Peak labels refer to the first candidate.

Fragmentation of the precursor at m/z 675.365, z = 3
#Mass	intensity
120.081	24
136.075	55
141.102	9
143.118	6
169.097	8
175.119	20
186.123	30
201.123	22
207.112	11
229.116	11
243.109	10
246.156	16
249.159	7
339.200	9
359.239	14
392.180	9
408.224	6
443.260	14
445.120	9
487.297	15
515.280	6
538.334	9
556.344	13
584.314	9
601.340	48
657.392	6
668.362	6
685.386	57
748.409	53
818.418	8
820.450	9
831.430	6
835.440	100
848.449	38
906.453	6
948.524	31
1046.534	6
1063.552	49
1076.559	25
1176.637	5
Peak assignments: 175.119 = y(1) | 246.156 = y(2) | 359.239 = y(3) | 487.297 = y(4) | 601.340 = y(5) | 748.409 = y(6) | 835.440 = y(7) | 948.524 = y(8) | 1063.552 = y(9) | 1176.637 = y(10) | 443.260 = b(4) | 556.344 = b(5) | 685.386 = b(6) | 848.449 = b(7) | 1076.559 = b(9) | 584.314 = y(5)-NH3 | 818.418 = y(7)-NH3 | 339.200 = b(3)-NH3 | 538.334 = b(5)-H2O | 668.362 = b(6)-NH3 | 831.430 = b(7)-NH3 | 657.392 = a(6) | 820.450 = a(7) | 201.123 = int. SL | 229.116 = int. LD | 243.109 = int. NQ | 392.180 = int. YLD | 120.081 = Imm-F | 136.075 = Imm-Y
Shortlist:
1. [+57.0215]-GLKSLEYLDLSFNQIAR (70%)
2. GLK[+57.0215]SLEYLDLSFNQIAR (5%)
Neutral mass: 2023.073 Da

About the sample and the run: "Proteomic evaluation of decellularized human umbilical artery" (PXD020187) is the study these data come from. Sample source (organism): Homo sapiens. The sample: material: umbilical artery; treatment: native (not decellularized). Digestion was done with trypsin. Instrument: LTQ, HCD.